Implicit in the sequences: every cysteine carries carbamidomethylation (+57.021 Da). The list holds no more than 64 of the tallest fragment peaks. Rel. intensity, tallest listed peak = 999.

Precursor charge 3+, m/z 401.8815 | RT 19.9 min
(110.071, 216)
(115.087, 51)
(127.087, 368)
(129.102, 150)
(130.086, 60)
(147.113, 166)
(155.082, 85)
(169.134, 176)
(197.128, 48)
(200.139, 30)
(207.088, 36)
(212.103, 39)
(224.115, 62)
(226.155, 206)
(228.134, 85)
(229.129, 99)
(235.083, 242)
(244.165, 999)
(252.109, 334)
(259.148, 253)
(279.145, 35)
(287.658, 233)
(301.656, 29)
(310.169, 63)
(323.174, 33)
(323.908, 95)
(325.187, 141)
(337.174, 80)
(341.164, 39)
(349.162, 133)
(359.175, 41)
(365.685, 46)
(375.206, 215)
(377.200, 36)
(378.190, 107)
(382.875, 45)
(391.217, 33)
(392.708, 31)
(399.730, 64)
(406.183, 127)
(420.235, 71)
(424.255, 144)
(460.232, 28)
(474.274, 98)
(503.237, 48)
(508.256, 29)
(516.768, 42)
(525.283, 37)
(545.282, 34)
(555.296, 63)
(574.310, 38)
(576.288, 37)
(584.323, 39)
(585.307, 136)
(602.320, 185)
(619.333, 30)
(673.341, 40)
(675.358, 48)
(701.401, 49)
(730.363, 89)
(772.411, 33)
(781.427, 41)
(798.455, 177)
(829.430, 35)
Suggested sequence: GPNHPVQVMPK, probability 99%
PTMs: none
Calculated mass: 1202.6230 Da
Precursor neutral mass: 1202.623 Da
Fragment ions: 110.071 (H immonium), 127.087 (a2), 129.102 (y1-18), 130.086 (y1-17), 147.113 (y1), 155.082 (b2), 169.134 (int PV-28), 197.128 (int PV), 200.139 (int VQ-28), 212.103 (int PN), 224.115 (int NH-28), 226.155 (y2-18), 228.134 (int VQ), 229.129 (y4-17(2+)), 244.165 (y2), 252.109 (int NH), 301.656 (b6(2+)), 325.187 (int PVQ), 349.162 (int PNH), 359.175 (int QVM), 365.685 (b7(2+)), 375.206 (y3), 378.190 (a4), 382.875 (y10(3+)), 391.217 (y7-17(2+)), 399.730 (y7(2+)), 406.183 (b4), 424.255 (int PVQV), 474.274 (y4), 503.237 (b5), 516.768 (y9-17(2+)), 525.283 (y9(2+)), 545.282 (int PNHPV), 555.296 (int PVQVM), 585.307 (y5-17), 602.320 (parent(2+)), 673.341 (int PNHPVQ), 701.401 (y6), 730.363 (b7), 781.427 (y7-17), 798.455 (y7), 829.430 (b8)

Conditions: Sample conditions: run type: standard. Fragmented using HCD. No biological sample was used; the peptides were synthesised.